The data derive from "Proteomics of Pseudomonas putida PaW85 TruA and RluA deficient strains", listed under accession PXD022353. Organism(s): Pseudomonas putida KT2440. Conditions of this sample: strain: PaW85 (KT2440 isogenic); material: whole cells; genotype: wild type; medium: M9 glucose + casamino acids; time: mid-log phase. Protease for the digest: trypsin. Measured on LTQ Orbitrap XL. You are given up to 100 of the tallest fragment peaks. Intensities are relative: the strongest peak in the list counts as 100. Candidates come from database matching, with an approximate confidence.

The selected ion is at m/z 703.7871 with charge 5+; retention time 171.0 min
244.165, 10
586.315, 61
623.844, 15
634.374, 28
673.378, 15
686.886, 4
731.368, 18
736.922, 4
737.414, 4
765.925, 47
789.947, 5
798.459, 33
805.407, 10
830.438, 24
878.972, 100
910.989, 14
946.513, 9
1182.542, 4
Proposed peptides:
1) AMC(cam)VLRPLKVVITNYPEGQVEQLELPRHPK [good, 90%]
Formula: C157H260N44O43S2 | Precursor mass error: +1.1 ppm | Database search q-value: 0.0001 | Protein: Glutamine--tRNA ligase (glnS, Q88IU5) | Residues: 356-385 | Organism: Pseudomonas putida | Neutral mass: 3513.899 Da | Residues the ladder does not order: A1-R6, P7-N14, E21-L25, P26-H28, P29-K30
Interpreted peaks: y2 244.165; y5 634.374; y10 2+ 623.844; y11 2+ 673.378; y12 2+ 737.414; y13 2+ 765.925; y14 2+ 830.438; y15 2+ 878.972; y15 3+ 586.315; b6 731.368; b14 2+ 798.459; b14-NH3 2+ 789.947